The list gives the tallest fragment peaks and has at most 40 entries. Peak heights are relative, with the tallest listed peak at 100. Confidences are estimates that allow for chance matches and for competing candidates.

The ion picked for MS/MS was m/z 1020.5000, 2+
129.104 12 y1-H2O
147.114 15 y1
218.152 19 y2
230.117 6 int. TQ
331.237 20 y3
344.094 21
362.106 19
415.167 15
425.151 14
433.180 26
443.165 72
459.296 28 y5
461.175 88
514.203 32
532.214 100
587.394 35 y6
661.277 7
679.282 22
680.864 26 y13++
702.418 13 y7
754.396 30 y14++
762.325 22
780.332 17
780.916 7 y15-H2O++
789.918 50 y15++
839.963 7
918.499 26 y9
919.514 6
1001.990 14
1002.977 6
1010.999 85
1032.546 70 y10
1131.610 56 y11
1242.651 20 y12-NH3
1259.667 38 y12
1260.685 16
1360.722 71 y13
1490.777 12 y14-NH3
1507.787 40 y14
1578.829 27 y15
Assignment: C[+57.0215]TTVAFTQVNSEDKGALAK - 90%
Modifications: carbamidomethylation on C1; Chemical formula: C86H142N24O31S; Calculated monoisotopic mass: 2038.9994 Da; Error: -6.8 ppm; Backbone bonds with an ion: 13 of 18; Source protein: Large ribosomal subunit protein eL8 (RPL7A, P62424); Residues: 199-217; Organism: Homo sapiens; Observed mass: 2038.985 Da; Residues whose order the peaks leave open: C1-V4, S11-E12, G15-A16

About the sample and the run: Source organism: Homo sapiens. These are HCD spectra.